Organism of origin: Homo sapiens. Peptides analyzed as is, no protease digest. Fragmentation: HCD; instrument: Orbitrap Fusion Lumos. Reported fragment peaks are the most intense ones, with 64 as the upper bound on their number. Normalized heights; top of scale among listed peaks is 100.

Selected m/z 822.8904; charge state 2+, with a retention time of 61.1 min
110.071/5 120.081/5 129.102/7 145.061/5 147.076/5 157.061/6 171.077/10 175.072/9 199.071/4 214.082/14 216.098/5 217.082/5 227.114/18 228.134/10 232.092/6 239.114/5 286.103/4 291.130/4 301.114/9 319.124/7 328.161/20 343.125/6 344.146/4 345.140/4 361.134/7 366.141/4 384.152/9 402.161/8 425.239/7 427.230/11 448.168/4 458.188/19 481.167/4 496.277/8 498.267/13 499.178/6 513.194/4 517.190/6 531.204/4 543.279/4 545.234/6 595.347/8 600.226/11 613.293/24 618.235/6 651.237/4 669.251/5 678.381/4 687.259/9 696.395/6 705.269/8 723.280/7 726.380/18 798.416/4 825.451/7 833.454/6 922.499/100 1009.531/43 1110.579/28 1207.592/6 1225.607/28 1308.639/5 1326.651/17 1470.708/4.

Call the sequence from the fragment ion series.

The precursor at m/z 822.8904, charge 2+, has a neutral mass of 1643.766 Da.

y series read C-terminus first; origin at water plus a proton (19.018):
y2 227.114: +208.096 = a gap (could be A + H, in either order)
y3 328.161: +101.047 = T
y4 427.230: +99.069 = V
y5 498.267: +71.037 = A
y6 613.293: +115.026 = D
y7 726.380: +113.087 = L/I
y8 825.451: +99.071 = V
y9 922.499: +97.048 = P
y10 1009.531: +87.032 = S
y11 1110.579: +101.048 = T
y12 1225.607: +115.028 = D
y13 1326.651: +101.044 = T
y15 1470.708: +144.057 = a gap (could be G + S, in either order)
From: last y ion; to: whole peptide (MH+); difference: 174.07 = a gap (could be A + C, or S + S, in either order)

With a proton (1.007) as the starting point, the b ladder from the N-terminus reads:
b2 175.072: +174.065 = a gap (could be A + C, or S + S, in either order)
b3 232.092: +57.020 = G
b4 319.124: +87.032 = S
b(n) 723.280: +404.156 = an open gap

Sequence with mass gaps: <gap 174.065>GSTDTSPVLDAVT<gap 208.096>. L stands for leucine or isoleucine, which have the same mass.

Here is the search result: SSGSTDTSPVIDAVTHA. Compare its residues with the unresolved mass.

SS weighs 174.064, for the gap of 174.065.
HA weighs 208.096, for the gap of 208.096.
Its calculated mass is 1643.764 Da, and the precursor gives 1643.766.

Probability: 99%
Peak annotations: 227.114: y2; 328.161: y3; 427.230: y4; 498.267: y5; 613.293: y6; 726.380: y7; 825.451: y8; 922.499: y9; 1009.531: y10; 1110.579: y11; 1225.607: y12; 1326.651: y13; 1470.708: y15; 175.072: b2; 232.092: b3; 319.124: b4; 723.280: b8; 1207.592: y12-H2O; 1308.639: y13-H2O; 157.061: b2-H2O; 214.082: b3-H2O; 301.114: b4-H2O; 402.161: b5-H2O; 517.190: b6-H2O; 618.235: b7-H2O; 705.269: b8-H2O; 147.076: a2; 291.130: a4; 145.061: int. SG; 199.071: int. TD-H2O; 217.082: int. TD; 239.114: int. TH; 361.134: int. GSTD; 425.239: int. PVID; 496.277: int. PVIDA; 595.347: int. PVIDAV; 110.071: immonium H